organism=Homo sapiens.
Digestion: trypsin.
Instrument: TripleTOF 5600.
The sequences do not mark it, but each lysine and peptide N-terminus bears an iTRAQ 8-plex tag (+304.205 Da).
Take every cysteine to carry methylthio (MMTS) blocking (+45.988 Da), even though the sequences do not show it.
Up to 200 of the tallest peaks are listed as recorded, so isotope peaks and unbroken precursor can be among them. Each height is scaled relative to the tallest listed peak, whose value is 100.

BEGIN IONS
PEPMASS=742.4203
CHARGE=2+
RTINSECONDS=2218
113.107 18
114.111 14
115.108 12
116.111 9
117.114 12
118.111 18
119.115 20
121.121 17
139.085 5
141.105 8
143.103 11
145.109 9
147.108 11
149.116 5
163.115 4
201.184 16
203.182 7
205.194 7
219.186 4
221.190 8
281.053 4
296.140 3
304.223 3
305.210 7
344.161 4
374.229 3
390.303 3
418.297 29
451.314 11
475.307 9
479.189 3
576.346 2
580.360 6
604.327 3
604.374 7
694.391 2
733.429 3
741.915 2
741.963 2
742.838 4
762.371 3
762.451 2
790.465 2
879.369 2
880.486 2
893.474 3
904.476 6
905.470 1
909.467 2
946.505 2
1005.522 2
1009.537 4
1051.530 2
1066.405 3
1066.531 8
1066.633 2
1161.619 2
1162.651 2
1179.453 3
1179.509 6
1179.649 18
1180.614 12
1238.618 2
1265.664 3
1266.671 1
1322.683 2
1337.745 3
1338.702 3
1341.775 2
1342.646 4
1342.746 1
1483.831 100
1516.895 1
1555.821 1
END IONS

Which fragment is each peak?
451.314 (y(1)+), 580.360 (y(2)+), 694.391 (y(3)+), 880.486 (y(4)+), 1009.537 (y(5)+), 1066.531 (y(6)+), 418.297 (b(1)+), 475.307 (b(2)+), 904.476 (b(5)+), 390.303 (a(1)+), 733.429 (prec-H2O++), 1483.831 (prec+), 305.210 (whole tag), 113.107 (reporter), 114.111 (reporter), 115.108 (reporter), 116.111 (reporter), 117.114 (reporter), 118.111 (reporter), 119.115 (reporter), 121.121 (reporter)

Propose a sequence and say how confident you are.
LGEWNEK (prob. 99%)

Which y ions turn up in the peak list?
y1, y2, y3, y4, y5 and y6.

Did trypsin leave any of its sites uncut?
No.

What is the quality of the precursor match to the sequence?
Theoretical m/z = 742.4219, thus error = -2.1 ppm.